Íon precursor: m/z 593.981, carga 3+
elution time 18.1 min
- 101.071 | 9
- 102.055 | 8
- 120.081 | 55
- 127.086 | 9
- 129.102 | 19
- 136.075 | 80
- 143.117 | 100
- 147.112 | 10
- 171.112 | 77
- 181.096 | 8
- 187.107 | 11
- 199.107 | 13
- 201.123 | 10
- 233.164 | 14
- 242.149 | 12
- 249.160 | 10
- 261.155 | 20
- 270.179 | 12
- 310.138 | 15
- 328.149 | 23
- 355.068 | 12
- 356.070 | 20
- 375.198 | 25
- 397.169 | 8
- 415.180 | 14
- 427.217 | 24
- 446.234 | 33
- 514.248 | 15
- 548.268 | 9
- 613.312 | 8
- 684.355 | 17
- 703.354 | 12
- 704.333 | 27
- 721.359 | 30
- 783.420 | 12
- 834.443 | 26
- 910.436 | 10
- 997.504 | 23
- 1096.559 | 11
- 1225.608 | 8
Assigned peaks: 101.071 imm(Q), 102.055 imm(E), 120.081 imm(F), 129.102 y1-H2O, 136.075 imm(Y), 143.117 a2, 147.112 y1, 171.112 b2, 181.096 int(PT-H2O), 187.107 int(VS), 199.107 int(PT), 242.149 int(LQ), 261.155 y2, 270.179 b3, 310.138 int(PTE-H2O), 328.149 int(PTE), 375.198 y3, 415.180 int(SPTE), 427.217 int(PTEV), 446.234 y4, 613.312 y10^2+, 684.355 b7, 703.354 y12-H2O^2+, 704.333 y6-NH3, 721.359 y6, 783.420 b8, 834.443 y7, 997.504 y8, 1225.608 y10
First choice: AVVSPTEVYLQFANNK
Chance of being right: 0.99
PTMs: none; Monoisotopic mass: 1778.9203 Da; Intensity explained: 85%; Protein: RING finger protein 17 (snd1, Q54WH0); Species: Dictyostelium discoideum; Observed mass: 1778.921 Da

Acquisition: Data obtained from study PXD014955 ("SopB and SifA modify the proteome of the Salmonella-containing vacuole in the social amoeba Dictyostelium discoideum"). The study's record names Dictyostelium discoideum and Salmonella enterica subsp. enterica serovar Typhimurium str. 14028S. Sample conditions: fraction: gel slice 3. The digest was prepared with trypsin. Fragment spectra were generated by HCD and measured on Q Exactive.